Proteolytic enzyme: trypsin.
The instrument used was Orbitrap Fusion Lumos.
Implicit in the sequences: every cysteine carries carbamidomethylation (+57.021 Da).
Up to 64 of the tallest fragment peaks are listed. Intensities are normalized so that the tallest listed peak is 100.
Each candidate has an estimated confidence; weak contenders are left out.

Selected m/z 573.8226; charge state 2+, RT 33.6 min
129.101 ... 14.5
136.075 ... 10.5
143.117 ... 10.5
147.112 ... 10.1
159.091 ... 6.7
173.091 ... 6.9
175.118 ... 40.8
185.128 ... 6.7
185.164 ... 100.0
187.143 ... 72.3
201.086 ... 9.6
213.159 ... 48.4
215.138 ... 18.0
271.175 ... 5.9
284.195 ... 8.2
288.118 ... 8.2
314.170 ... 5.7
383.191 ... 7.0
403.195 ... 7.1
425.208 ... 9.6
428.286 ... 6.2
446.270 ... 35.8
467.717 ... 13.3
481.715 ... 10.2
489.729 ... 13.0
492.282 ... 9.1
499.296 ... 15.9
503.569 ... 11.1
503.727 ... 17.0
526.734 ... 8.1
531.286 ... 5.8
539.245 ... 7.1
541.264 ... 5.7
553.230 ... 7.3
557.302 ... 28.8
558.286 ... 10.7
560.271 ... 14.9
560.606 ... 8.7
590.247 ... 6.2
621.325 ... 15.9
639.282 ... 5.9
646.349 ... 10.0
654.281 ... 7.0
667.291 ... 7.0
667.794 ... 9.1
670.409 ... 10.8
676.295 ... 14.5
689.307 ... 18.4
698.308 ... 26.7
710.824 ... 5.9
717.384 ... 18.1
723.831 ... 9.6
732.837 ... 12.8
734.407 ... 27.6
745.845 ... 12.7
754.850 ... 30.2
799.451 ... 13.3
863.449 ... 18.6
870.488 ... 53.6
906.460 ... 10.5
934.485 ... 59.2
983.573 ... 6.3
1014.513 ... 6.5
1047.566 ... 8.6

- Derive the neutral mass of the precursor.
  Using (m/z − 1.00728) × 2, the mass is 1145.631 Da.

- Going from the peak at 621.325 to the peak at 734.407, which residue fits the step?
  The gap is 113.082, which matches leucine or isoleucine (L/I), residue mass 113.084.

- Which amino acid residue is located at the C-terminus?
  K = lysine.

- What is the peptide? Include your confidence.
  {"VLAEIEM[Oxidation]VVK": "99%"}

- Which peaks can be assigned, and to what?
  - 129.101: y1-H2O
- 147.112: y1
- 185.164: a2
- 213.159: b2
- 284.195: b3
- 314.170: internal LAE
- 428.286: y4-CH4SO
- 492.282: y4
- 621.325: y5
- 670.409: y6-CH4SO
- 717.384: y6-NH3
- 734.407: y6
- 799.451: y7-CH4SO
- 863.449: y7
- 870.488: y8-CH4SO
- 934.485: y8
- 983.573: y9-CH4SO
- 1047.566: y9

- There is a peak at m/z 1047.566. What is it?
  m/z 1047.566 is assigned as y9, that is, the last 9 residues (LAEIEMVVK), charge 1+.

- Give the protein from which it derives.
  7,8-dihydroneopterin aldolase (Fjoh_1014, A5FL68), residues 82 to 91.